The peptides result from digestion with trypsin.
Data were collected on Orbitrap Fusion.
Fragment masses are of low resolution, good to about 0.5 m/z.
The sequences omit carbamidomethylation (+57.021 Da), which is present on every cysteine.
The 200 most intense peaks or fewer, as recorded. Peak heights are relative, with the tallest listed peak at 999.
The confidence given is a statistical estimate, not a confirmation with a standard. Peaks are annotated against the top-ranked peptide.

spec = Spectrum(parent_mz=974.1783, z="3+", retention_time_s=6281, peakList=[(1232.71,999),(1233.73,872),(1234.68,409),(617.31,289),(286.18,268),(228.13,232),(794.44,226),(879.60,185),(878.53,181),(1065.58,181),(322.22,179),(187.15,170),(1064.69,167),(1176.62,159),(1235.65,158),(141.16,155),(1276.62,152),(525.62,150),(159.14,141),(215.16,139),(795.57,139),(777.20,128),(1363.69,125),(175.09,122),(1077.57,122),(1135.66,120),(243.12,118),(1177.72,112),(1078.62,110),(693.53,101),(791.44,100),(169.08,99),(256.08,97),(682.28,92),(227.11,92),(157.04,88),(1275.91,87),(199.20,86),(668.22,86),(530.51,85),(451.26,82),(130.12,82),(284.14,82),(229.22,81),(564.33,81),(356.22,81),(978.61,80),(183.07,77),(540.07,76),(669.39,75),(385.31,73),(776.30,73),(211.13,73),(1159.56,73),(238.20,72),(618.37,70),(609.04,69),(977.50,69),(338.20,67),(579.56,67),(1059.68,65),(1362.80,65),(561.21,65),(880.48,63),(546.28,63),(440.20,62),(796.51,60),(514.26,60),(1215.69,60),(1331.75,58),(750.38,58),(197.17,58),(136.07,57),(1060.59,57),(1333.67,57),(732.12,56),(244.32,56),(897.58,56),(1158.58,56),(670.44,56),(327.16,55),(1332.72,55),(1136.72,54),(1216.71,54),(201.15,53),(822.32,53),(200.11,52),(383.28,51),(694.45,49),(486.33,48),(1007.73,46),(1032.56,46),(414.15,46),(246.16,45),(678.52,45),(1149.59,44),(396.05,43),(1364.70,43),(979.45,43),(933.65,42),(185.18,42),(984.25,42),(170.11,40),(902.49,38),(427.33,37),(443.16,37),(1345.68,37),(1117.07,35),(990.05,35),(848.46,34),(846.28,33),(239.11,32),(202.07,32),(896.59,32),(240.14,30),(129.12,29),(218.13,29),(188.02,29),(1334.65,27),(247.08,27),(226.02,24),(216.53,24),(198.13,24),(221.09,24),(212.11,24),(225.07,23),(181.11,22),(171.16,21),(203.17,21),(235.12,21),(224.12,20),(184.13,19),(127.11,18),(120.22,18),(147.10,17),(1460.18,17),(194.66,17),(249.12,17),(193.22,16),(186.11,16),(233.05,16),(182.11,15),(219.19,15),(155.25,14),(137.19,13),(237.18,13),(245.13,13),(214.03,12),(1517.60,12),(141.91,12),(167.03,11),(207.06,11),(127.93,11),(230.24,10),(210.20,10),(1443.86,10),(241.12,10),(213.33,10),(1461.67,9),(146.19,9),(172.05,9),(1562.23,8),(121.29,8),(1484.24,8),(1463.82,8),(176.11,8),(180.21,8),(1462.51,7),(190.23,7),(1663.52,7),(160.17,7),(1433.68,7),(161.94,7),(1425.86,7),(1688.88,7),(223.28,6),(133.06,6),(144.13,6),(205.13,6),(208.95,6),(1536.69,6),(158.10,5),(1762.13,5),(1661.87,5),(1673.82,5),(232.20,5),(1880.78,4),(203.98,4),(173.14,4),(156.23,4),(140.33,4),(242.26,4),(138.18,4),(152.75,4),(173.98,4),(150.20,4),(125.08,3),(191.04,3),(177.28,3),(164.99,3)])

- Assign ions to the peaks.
  175.09 y1 +R, 322.22 y2 +F, 451.26 y3 +E, 564.33 y4 +L, 791.44 y6 +NL, 878.53 y7 +S, 977.50 y8 +V, 1064.69 y9 +S, 1135.66 y10 +A, 1232.71 y11 +P, 1331.75 y12 +V, 243.12 b2 +EL, 356.22 b3 +I, 427.33 b4 +A, 693.53 b6 +EH, 794.44 b7 +T, 1077.57 b9 +PW, 1176.62 b10 +V, 617.31 b11^2+ +G, 1362.80 b12 +E, 1065.58 b20^2+, 338.20 b3-18, 1158.58 b10-18, 215.16 a2, 159.14 Imm-W, 694.45 b6 isotope, 1136.72 y10 isotope, 1177.72 b10 isotope, 1332.72 y12 isotope

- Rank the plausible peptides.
  ELIAEHTPWVGEVQVPASVSNLLEFR 99%

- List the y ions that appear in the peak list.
  y1, y2, y3, y4, y6, y7, y8, y9, y10, y11 and y12.

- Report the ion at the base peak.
  Ion y11 is the peak at m/z 1232.71: the last 11 residues (PASVSNLLEFR), charge 1+.

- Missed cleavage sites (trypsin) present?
  No, none.